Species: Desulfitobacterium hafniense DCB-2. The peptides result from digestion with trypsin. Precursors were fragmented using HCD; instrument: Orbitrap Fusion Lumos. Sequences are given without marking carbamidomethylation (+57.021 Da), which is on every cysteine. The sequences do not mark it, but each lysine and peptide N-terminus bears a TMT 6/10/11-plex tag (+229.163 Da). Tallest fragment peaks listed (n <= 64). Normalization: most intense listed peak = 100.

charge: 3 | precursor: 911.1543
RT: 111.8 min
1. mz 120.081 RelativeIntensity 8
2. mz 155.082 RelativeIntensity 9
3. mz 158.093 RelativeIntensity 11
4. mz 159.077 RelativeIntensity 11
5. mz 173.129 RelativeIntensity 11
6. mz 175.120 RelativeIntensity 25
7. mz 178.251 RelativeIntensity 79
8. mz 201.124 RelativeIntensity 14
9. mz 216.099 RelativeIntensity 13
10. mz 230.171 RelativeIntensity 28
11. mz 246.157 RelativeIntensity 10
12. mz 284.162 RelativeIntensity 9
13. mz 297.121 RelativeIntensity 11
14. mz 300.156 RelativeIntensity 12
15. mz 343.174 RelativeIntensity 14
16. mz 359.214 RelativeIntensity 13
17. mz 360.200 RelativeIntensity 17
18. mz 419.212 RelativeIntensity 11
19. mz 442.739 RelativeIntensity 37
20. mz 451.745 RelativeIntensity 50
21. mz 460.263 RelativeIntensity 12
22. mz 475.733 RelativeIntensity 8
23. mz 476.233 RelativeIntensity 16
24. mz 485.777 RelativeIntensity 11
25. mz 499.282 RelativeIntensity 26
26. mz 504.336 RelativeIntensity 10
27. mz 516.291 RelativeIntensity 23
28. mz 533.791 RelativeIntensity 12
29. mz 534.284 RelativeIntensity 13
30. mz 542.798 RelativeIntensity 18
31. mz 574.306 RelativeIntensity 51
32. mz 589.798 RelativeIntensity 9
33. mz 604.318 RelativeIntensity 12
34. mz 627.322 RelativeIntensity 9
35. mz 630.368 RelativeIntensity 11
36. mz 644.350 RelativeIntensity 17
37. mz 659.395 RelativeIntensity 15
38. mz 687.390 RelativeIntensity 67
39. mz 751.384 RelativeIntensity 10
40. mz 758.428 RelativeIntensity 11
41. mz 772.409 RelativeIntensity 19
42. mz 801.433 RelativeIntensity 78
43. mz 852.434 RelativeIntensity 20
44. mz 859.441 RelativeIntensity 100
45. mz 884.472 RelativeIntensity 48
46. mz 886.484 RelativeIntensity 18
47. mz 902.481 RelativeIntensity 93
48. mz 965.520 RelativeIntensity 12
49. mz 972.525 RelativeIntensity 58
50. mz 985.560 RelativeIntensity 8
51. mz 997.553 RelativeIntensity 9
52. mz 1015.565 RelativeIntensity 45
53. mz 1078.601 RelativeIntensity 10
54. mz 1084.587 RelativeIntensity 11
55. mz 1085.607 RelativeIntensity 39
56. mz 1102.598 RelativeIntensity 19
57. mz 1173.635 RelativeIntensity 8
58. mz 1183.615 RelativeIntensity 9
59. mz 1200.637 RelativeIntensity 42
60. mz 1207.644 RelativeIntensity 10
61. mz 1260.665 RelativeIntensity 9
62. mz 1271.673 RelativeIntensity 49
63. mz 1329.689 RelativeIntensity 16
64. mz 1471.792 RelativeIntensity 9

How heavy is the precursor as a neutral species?
Applying (m/z − 1.00728) × 3 yields 2730.441 Da.

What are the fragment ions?
ion	m/z
y1 +R	175.12
y2 +A	246.16
y3 +N	360.20
y5 +GV	516.29
y6 +Q	644.35
y7 +Q	772.41
y8 +S	859.44
y9 +I	972.53
y10 +L	1085.61
y11 +D	1200.64
y12 +A	1271.67
y14 +SL	1471.79
b1 +E	359.21
b2 +T	460.26
b3 +N	574.31
b4 +L	687.39
b5 +N	801.43
b6 +T	902.48
b7 +I	1015.57
b8 +S	1102.60
b9 +A	1173.64
b10 +S	1260.67
y1-NH3	158.09
y3-NH3	343.17
y6-NH3	627.32
y11-NH3	1183.62
b6-H2O	884.47
b7-H2O	997.55
b8-H2O	1084.59
b11-H2O	1329.69
a4	659.40
int SA	159.08
int IS-CO	173.13
int IS	201.12
int TN	216.10
int LAD	300.16
intact tag	230.17

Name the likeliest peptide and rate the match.
ETNLNTISASSLADLISQQGVNAR
Conf.: almost certain, 99%

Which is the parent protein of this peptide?
UDP-N-acetylmuramate--L-alanine ligase (murC, Q24ZG1), residues 387 to 410.

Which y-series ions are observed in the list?
y1, y2, y3, y5, y6, y7, y8, y9, y10, y11, y12 and y14.

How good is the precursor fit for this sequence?
The calculated m/z equals 911.1523; accordingly, the error equals +2.2 ppm.

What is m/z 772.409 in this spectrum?
For m/z 772.409, the assignment is y7: the last 7 residues (QQGVNAR), charge 1+.